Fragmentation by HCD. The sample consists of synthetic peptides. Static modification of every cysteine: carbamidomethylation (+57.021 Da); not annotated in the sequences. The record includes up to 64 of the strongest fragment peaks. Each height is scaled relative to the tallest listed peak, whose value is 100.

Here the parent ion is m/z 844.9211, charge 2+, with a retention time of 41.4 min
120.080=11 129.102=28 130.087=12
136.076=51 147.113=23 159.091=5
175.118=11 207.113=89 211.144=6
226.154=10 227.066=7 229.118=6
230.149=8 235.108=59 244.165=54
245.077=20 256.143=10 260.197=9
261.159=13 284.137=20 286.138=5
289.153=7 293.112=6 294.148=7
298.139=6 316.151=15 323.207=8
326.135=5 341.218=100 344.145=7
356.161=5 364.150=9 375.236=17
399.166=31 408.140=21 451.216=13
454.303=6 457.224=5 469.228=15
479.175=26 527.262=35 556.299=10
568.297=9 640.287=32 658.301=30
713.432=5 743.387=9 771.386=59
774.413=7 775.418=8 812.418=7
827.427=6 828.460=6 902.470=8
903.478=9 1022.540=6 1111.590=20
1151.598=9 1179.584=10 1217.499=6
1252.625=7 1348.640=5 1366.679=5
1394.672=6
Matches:
1. AYEDVPWDKMLPPK (prob. 99%)
Mods: none; Formula: C79H117N17O22S; Error: -0.2 ppm; Matched intensity: 73%; Bonds covered: 10 of 13; Neutral mass: 1687.828 Da
Fragment assignments:
ion	m/z
y1-H2O	129.102
y1-NH3	130.087
imm Y	136.076
y1	147.113
imm W	159.091
a2	207.113
internal-LP	211.144
y2-H2O	226.154
internal-ED-H2O	227.066
b2	235.108
y2	244.165
internal-ED	245.077
internal-PW-CO	256.143
internal-PW	284.137
internal-YE	293.112
y3-H2O	323.207
internal-EDV-H2O	326.135
y3	341.218
internal-EDV	344.145
b3	364.150
internal-PWD	399.166
internal-YED	408.140
y4	454.303
b4	479.175
internal-PWDK	527.262
y9^2	556.299
internal-PWDKM	658.301
y6	713.432
internal-PWDKML	771.386
y7	828.460
y9	1111.590
b11	1348.640